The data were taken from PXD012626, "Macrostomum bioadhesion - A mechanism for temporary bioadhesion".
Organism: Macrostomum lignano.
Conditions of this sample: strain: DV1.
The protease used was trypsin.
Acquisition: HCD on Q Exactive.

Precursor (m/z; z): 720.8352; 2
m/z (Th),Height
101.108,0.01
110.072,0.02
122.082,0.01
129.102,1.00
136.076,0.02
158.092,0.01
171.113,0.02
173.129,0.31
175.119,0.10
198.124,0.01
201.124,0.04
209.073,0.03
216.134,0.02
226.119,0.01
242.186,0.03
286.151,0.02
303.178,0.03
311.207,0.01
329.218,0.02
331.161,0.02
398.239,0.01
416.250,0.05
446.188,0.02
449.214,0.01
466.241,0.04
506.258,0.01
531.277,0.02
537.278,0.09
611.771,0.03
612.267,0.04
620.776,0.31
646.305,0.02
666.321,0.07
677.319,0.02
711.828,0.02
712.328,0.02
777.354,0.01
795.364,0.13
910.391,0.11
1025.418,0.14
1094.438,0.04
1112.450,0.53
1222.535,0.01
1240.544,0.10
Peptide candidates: {"SLKSDDEEAYQR": "99%"}
Modifications: none
Calculated mass: 1439.6529 Da
Precursor error: +2.1 ppm
Matched intensity: 69%
Cleavages seen: 11 of 11
Order not shown by the fragments: none
Fragment matches: 175.119 y1 +R, 303.178 y2 +Q, 466.241 y3 +Y, 537.278 y4 +A, 666.321 y5 +E, 795.364 y6 +E, 910.391 y7 +D, 1025.418 y8 +D, 1112.450 y9 +S, 1240.544 y10 +K, 620.776 y10 2+, 677.319 y11 2+ +L, 201.124 b2 +SL, 329.218 b3 +K, 416.250 b4 +S, 531.277 b5 +D, 646.305 b6 +D, 158.092 y1-NH3, 286.151 y2-NH3, 449.214 y3-NH3, 777.354 y6-H2O, 1094.438 y9-H2O, 1222.535 y10-H2O, 611.771 y10-H2O 2+, 612.267 y10-NH3 2+, 311.207 b3-H2O, 398.239 b4-H2O, 173.129 a2, 711.828 prec-H2O 2+, 712.328 prec-NH3 2+, 198.124 internal KS-H2O, 216.134 internal KS, 242.186 internal LK, 331.161 internal KSD, 446.188 internal KSDD, 101.108 K immonium, 136.076 Y immonium